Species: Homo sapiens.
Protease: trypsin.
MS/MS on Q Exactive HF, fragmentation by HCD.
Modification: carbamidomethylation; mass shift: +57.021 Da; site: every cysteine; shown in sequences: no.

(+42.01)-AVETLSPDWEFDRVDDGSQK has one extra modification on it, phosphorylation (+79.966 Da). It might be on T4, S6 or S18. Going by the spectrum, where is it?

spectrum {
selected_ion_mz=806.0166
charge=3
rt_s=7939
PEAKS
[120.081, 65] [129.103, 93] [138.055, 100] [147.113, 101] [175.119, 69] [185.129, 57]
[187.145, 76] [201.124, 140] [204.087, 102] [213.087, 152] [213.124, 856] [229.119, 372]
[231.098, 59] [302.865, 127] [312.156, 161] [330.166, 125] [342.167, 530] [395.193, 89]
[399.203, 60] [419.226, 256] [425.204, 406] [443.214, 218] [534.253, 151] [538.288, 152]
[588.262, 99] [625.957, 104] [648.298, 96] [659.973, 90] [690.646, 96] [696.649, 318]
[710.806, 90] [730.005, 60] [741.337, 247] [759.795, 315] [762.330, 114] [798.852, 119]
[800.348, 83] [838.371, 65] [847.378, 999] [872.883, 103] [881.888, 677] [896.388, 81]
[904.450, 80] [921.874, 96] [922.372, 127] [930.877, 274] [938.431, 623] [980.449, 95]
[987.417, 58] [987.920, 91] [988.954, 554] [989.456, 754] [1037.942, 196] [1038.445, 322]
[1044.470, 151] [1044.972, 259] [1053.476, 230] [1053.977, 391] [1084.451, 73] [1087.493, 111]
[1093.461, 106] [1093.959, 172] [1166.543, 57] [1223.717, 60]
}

S6 bears the modification, and the peptide is (+42.01)-AVETLS(+79.97)PDWEFDRVDDGSQK. ion(s): b4 at 443.214, y15++ at 930.877 and y16++ at 987.417 | fits: S6 | does not fit: T4. The modification must be on S6, not on S18, to fit y4 at 419.226, y12++ at 741.337 and y14++ at 847.378.

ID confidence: almost certain
Labelled peaks:
120.081 immonium F
129.103 y1-H2O
147.113 y1
185.129 a2
201.124 internal-VE-CO
213.087 internal-PD
213.124 b2
229.119 internal-VE
231.098 internal-ET
312.156 internal-VET-H2O
330.166 internal-VET
342.167 b3
419.226 y4
425.204 b4-H2O
443.214 b4
534.253 y5
538.288 b5-H2O
648.298 y11++
741.337 y12++
798.852 y13++
800.348 prec-NH3+++
838.371 y14-H2O++
847.378 y14++
881.888 y15-H3PO4++
904.450 y8
921.874 y15-H2O++
922.372 y15-NH3++
930.877 y15++
938.431 y16-H3PO4++
987.417 y16++
987.920 y16++ isotope
988.954 y17-H3PO4++
989.456 y17-H3PO4++ isotope
1037.942 y17++
1038.445 y17++ isotope
1053.476 y18-H3PO4++
1053.977 y18-H3PO4++ isotope
1093.461 y18-H2O++
1093.959 y18-NH3++
1166.543 y10